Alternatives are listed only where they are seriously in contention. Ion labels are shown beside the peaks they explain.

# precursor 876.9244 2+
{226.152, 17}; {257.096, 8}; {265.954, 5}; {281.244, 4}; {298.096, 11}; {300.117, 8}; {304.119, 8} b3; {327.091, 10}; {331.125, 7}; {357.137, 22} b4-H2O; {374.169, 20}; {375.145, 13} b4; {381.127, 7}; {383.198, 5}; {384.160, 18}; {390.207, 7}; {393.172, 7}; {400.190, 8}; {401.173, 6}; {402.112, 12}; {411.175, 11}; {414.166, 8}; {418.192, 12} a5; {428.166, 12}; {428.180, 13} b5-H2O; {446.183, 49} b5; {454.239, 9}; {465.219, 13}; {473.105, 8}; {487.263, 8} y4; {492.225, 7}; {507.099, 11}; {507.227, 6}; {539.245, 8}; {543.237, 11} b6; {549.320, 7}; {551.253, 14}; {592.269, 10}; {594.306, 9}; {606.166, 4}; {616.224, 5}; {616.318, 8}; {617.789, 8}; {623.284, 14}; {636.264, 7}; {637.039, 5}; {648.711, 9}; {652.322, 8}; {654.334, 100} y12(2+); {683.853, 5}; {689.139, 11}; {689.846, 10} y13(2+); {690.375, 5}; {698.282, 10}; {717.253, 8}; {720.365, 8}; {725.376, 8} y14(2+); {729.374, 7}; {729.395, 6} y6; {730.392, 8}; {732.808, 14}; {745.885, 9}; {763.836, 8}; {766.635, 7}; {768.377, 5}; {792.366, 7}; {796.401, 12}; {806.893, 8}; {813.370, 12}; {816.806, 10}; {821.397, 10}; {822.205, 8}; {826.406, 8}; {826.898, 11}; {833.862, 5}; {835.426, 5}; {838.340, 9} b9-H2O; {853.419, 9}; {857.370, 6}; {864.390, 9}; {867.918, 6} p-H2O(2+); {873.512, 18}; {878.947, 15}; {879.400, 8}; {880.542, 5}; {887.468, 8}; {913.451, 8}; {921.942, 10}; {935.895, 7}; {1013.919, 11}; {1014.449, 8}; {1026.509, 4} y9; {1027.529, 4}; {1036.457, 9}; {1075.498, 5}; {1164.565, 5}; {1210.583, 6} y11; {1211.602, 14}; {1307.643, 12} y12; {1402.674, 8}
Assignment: SDTAAPPSEPALENPTR
Probability: 90%
Calculated mass: 1751.8326 Da
From protein: Antiporter protein (CCNA_00408, A0A0H3C6S0)
Observed mass: 1751.834 Da

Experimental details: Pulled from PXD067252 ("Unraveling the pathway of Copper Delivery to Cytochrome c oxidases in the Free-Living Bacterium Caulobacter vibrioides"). Species sampled: Caulobacter vibrioides NA1000. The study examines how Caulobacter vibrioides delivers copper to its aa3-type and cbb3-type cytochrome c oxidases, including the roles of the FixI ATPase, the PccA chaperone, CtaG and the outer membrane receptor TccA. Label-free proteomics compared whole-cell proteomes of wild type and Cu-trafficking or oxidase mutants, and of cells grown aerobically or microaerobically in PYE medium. Sample details: strain: NA1000; material: whole cells. Proteins were subjected to digestion with trypsin. MS/MS acquired on timsTOF Pro.